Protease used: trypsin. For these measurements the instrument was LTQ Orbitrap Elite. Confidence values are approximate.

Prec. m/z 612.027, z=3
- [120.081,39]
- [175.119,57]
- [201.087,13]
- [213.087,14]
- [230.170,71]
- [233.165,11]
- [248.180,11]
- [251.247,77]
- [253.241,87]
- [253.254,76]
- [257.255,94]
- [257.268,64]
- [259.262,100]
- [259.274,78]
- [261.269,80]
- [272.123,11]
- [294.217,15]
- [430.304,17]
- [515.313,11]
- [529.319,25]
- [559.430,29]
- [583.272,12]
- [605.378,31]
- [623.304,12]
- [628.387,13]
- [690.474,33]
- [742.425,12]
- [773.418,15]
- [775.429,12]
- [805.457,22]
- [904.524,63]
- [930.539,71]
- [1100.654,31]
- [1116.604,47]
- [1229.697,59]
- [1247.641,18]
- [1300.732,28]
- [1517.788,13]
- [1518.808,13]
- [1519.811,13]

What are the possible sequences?
  [+229.1629]-K[+229.1629]MPDVAEAVFLR, probability 0.99

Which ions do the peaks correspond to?
120.081 = immonium F; 175.119 = y1; 230.170 = cleaved tag; 272.123 = AEA internal; 294.217 = b1++; 515.313 = b5++; 559.430 = a1; 583.272 = PDVAEA internal; 605.378 = y5; 690.474 = a2; 805.457 = y7; 904.524 = y8; 1100.654 = b6; 1116.604 = y10; 1229.697 = b7; 1247.641 = y11; 1300.732 = b8